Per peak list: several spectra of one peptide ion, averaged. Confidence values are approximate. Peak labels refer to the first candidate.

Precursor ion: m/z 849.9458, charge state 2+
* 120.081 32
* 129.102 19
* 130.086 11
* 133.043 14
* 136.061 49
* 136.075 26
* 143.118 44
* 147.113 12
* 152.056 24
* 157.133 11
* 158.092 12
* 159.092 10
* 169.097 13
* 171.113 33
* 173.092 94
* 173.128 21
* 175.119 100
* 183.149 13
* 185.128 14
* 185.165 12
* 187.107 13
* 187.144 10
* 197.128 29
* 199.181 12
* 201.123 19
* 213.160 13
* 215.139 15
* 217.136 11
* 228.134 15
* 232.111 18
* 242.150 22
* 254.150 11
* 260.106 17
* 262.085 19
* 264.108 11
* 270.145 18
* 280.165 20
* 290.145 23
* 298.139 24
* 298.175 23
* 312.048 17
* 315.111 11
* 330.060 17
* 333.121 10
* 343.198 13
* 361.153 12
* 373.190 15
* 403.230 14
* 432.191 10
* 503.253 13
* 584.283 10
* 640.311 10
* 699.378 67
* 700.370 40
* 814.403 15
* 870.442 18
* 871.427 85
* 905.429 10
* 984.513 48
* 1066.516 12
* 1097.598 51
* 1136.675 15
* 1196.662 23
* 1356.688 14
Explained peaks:
y1 +R	175.119
y2 +N(deam)	290.145
y3 +I	403.230
y7	814.403
y8 +G	871.427
y9 +L	984.513
y10 +L	1097.598
y11 +V	1196.662
y12 +C(cam)	1356.688
b2 +GI	171.113
b3 +A	242.150
b4 +T	343.198
y1-NH3	158.092
b6-H2O	584.283
a2	143.118
internal PAE	298.139
internal ATC(cam)-H2O	315.111
internal ATC(cam)	333.121
internal TC(cam)V	361.153
internal C(cam)VL	373.190
internal ATC(cam)V	432.191
imm(C(cam))	133.043
ID: GIATC(cam)VLLGNPAEIN(deam)R (0.99)
Chemical formula: C72H123N21O24S
Calculated monoisotopic mass: 1697.8771 Da
Intensity explained: 41%
Protein: Phosphate acetyltransferase (pta, P0A9M8)
Position in protein: 428-443

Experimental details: The analysed material came from Escherichia coli. The spectra were recorded with HCD fragmentation.